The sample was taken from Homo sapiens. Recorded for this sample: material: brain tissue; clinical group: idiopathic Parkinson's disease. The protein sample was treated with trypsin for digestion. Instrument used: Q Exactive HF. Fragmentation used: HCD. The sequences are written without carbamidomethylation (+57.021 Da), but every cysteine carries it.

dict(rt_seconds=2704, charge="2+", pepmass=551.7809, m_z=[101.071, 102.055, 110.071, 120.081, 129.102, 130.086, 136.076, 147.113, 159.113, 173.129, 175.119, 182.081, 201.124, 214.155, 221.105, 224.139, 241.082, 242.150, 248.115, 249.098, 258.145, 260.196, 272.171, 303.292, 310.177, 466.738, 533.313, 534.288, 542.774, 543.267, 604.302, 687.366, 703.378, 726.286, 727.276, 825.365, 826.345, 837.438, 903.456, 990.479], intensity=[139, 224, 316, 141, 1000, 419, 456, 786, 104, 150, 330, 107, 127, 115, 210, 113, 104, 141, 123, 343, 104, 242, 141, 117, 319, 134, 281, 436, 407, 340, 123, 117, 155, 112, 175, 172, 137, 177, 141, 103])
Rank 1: QHEGYEVLK
Estimated confidence: 90%
Modified residues: none
Chemical formula: C49H75N13O16
Theoretical neutral mass: 1101.5455 Da
Share of listed intensity explained: 59%
Cleavages seen: 3 of 8
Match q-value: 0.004
Protein match: Complement C1q-like protein 3 (C1QL3, Q5VWW1)
Neutral mass: 1101.547 Da
Stretches of unproven order: Q1-H2, E3-V7
Peaks accounted for: 101.071: a1, 102.055: Imm-E, 110.071: Imm-H, 129.102: y1-H2O, 130.086: y1-NH3, 136.076: Imm-Y, 147.113: y1, 248.115: b2-H2O, 249.098: b2-NH3, 260.196: y2, 542.774: precursor-H2O++, 543.267: precursor-NH3++, 726.286: b6-H2O, 727.276: b6-NH3, 825.365: b7-H2O, 826.345: b7-NH3, 837.438: y7